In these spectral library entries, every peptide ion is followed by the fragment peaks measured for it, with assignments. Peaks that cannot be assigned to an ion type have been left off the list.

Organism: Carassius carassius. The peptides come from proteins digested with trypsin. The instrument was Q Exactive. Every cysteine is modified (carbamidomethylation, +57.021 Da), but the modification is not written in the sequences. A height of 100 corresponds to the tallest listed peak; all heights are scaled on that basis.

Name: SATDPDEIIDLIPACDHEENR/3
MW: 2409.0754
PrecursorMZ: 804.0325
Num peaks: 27
159.076 5 b2
213.087 2 internal-DP
217.082 2 internal-TD
229.118 1 internal-ID
260.123 2 b3
289.162 2 y2
342.130 6 internal-PDE
342.200 4 internal-IID
357.140 3 b4-18
375.150 2 b4
455.212 6 internal-PDEI
455.285 1 internal-IIDL
457.156 2 internal-DPDE
480.181 1 y7(2+)
568.297 2 internal-PDEII
683.326 5 internal-PDEIID
684.308 8 y5
799.340 1 y6
829.353 2 b8
1030.402 3 y8
1057.478 2 b10
1109.443 2 y9-18
1127.452 100 y9
1240.531 10 y10
1353.626 2 y11
1468.646 7 y12
1581.725 11 y13
Estimated confidence: 0.99

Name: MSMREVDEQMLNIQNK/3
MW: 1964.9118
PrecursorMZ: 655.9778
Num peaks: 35
191.084 5 a2
200.139 2 internal-LN-28
219.079 4 b2
228.134 9 internal-LN
244.128 1 y2-17
245.076 5 internal-DE
258.107 2 internal-EQ
261.155 12 y2
341.220 2 internal-LNI
356.193 2 internal-NIQ
359.172 2 internal-MLN
371.203 6 y3-18
372.185 13 y3-17
373.134 2 internal-DEQ
389.213 11 y3
502.298 14 y4
599.314 7 y5-17
616.340 53 y5
635.266 7 b5
706.339 10 a6
729.424 59 y6
734.330 17 b6
843.438 3 y7-17
849.356 52 b7
860.464 41 y7
865.905 2 y14-17(2+)
909.427 7 y15-17(2+)
917.950 8 y15(2+)
971.501 5 y8-17
978.398 54 b8
988.522 3 y8
1078.463 3 a9
1088.450 11 b9-18
1106.460 100 b9
1237.496 32 b10
Estimated confidence: 0.99